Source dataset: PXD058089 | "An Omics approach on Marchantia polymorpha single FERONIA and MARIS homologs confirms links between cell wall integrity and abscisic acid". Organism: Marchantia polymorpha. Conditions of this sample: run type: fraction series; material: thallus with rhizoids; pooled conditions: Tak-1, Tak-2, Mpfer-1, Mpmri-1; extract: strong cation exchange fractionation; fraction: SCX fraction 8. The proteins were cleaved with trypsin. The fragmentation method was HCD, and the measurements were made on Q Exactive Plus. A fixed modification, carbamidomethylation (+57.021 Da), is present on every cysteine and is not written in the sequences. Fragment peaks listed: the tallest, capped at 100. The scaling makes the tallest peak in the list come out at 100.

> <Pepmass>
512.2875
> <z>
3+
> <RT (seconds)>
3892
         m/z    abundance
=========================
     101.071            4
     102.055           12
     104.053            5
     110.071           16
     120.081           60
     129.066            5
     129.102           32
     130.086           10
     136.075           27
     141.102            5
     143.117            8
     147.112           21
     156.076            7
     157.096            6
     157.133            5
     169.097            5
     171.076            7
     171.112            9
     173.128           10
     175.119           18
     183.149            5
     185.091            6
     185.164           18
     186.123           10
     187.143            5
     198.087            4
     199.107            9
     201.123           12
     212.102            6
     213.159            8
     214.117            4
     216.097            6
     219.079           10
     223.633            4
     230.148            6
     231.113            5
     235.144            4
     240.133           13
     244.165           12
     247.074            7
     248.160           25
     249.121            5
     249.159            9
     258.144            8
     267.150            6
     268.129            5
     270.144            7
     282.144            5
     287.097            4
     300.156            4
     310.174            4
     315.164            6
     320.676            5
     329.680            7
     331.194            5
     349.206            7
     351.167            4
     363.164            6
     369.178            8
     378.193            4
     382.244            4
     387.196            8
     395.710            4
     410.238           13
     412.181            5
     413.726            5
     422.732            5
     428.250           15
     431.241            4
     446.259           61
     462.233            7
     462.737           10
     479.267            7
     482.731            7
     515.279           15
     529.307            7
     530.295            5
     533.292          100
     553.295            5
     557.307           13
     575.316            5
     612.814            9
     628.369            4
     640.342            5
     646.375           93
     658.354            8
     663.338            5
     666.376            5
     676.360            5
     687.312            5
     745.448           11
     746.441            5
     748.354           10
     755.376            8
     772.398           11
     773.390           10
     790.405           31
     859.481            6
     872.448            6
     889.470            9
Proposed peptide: EKGIFTNVISPTTK [99%]
Molecular formula: C69H115N17O22 | Matched intensity: 71% | Backbone bonds with an ion: 12 of 13 | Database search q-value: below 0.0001 | From protein: Sedoheptulose-1,7-bisphosphatase, chloroplastic (AXG93_868s1570, A0A176VK27) | Position in protein: 310-323 | Residues the ladder does not order: E1-K2
Fragment ions: {"y5": 533.292, "y6": 646.375, "y4": 446.259, "immonium F": 120.081, "y1-H2O": 129.102, "b7": 790.405, "y2": 248.160, "y1": 147.112, "int. VI-CO": 185.164, "b4": 428.250, "y5-H2O": 515.279, "b4-H2O": 410.238, "b2-H2O": 240.133, "b5-H2O": 557.307, "a1": 102.055, "int. IS": 201.123, "y7": 745.448, "b7-H2O": 772.398, "int. KG": 186.123, "int. IS-CO": 173.128, "y1-NH3": 130.086, "b8": 889.470, "int. GI": 171.112, "int. PT": 199.107, "int. GI-CO": 143.117, "int. VI": 213.159, "b2": 258.144, "b7-NH3++": 387.196, "b6-H2O": 658.354, "y3": 349.206, "b6-H2O++": 329.680, "int. FTNV": 462.233, "b8-NH3": 872.448, "a2": 230.148, "int. TN": 216.097, "y5++": 267.150, "int. FTN": 363.164, "y8": 859.481, "int. SP": 185.091, "b3": 315.164, "int. SP-CO": 157.096, "int. FT": 249.121, "int. PTT-H2O": 282.144, "y3-H2O": 331.194, "int. FT-H2O": 231.113, "b5": 575.316, "b6": 676.360, "int. PTT": 300.156, "y6-H2O": 628.369, "y4++": 223.633, "b7++": 395.710, "int. TN-H2O": 198.087, "int. NV": 214.117}